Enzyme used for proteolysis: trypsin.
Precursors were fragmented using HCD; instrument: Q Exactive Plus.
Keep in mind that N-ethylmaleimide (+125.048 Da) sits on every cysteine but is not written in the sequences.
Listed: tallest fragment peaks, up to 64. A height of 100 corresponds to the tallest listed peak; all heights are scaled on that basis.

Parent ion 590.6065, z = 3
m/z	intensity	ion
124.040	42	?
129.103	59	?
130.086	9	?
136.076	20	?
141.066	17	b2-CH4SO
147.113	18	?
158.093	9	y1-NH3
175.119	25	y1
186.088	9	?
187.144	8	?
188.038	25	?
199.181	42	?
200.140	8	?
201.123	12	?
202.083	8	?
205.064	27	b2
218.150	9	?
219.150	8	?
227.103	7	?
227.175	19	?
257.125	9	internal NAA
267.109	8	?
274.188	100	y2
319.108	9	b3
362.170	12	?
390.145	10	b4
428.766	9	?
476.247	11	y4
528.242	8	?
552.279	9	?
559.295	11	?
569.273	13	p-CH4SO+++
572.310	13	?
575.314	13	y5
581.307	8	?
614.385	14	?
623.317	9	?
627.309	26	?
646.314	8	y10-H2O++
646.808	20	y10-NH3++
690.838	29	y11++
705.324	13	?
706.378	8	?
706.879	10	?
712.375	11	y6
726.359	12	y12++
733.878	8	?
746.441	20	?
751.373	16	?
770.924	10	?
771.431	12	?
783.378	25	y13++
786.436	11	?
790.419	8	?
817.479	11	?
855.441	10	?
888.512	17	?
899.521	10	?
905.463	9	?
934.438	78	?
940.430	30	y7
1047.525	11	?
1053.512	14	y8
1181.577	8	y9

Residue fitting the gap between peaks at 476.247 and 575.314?
A difference of 99.067 is observed; it matches valine (V), residue mass 99.068.

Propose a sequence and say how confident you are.
GM[+15.9949]NAAQQICHVSDVR (secure, 99%)